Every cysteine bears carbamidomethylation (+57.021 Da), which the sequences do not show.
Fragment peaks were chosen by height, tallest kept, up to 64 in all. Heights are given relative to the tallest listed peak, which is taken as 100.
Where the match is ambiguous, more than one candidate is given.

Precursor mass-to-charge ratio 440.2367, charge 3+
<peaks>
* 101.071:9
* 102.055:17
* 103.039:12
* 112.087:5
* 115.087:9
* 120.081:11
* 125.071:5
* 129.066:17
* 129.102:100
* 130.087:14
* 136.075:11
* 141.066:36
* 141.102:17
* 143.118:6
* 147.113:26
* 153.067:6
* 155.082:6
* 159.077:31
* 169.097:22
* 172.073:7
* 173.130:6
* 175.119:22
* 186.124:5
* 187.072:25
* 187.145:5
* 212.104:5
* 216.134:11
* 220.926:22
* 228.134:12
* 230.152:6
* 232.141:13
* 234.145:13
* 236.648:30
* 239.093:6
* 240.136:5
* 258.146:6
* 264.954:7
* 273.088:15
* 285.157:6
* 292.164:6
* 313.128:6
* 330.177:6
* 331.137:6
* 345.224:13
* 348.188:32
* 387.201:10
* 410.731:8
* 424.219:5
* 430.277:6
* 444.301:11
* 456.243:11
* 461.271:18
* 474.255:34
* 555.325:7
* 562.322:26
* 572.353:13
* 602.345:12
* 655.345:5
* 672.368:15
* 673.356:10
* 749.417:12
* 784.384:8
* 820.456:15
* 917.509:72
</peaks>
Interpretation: SKNGIEQTINSK - 99%
Modified residues: none
Molecular formula: C54H95N17O21
Theoretical neutral mass: 1317.6888 Da
Error: -0.4 ppm
Intensity explained: 32%
Backbone bonds with an ion: 8 of 11
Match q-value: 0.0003
Protein match: Valine--tRNA ligase, mitochondrial (VAS1, P07806)
Protein positions: 1053-1064
Observed mass: 1317.688 Da
Order not shown by the fragments: S1-K2, I5-Q7
Marked peaks:
<peaks>
* 101.071:9 (Imm-Q)
* 102.055:17 (Imm-E)
* 103.039:12 (?)
* 112.087:5 (?)
* 115.087:9 (?)
* 120.081:11 (?)
* 125.071:5 (?)
* 129.066:17 (?)
* 129.102:100 (y1-H2O)
* 130.087:14 (y1-NH3)
* 136.075:11 (?)
* 141.066:36 (?)
* 141.102:17 (?)
* 143.118:6 (?)
* 147.113:26 (y1)
* 153.067:6 (?)
* 155.082:6 (?)
* 159.077:31 (?)
* 169.097:22 (?)
* 172.073:7 (?)
* 173.130:6 (?)
* 175.119:22 (?)
* 186.124:5 (?)
* 187.072:25 (?)
* 187.145:5 (?)
* 212.104:5 (?)
* 216.134:11 (b2)
* 220.926:22 (?)
* 228.134:12 (?)
* 230.152:6 (?)
* 232.141:13 (?)
* 234.145:13 (y2)
* 236.648:30 (?)
* 239.093:6 (?)
* 240.136:5 (?)
* 258.146:6 (?)
* 264.954:7 (?)
* 273.088:15 (?)
* 285.157:6 (?)
* 292.164:6 (?)
* 313.128:6 (?)
* 330.177:6 (b3)
* 331.137:6 (?)
* 345.224:13 (?)
* 348.188:32 (y3)
* 387.201:10 (b4)
* 410.731:8 (?)
* 424.219:5 (?)
* 430.277:6 (?)
* 444.301:11 (?)
* 456.243:11 (?)
* 461.271:18 (y4)
* 474.255:34 (?)
* 555.325:7 (?)
* 562.322:26 (y5)
* 572.353:13 (?)
* 602.345:12 (?)
* 655.345:5 (?)
* 672.368:15 (y6-H2O)
* 673.356:10 (y6-NH3)
* 749.417:12 (?)
* 784.384:8 (?)
* 820.456:15 (?)
* 917.509:72 (?)
</peaks>

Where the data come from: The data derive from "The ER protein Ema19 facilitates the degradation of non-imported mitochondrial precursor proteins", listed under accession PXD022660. Species listed for the study: Chlamydomonas reinhardtii and Saccharomyces cerevisiae. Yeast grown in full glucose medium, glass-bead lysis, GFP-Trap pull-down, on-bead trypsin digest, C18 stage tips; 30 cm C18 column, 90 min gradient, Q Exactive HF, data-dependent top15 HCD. Proteins were cut into peptides with trypsin. Tandem mass spectra were obtained on Q Exactive HF. Fragments with a clear isotope pattern were recalculated as singly charged ions.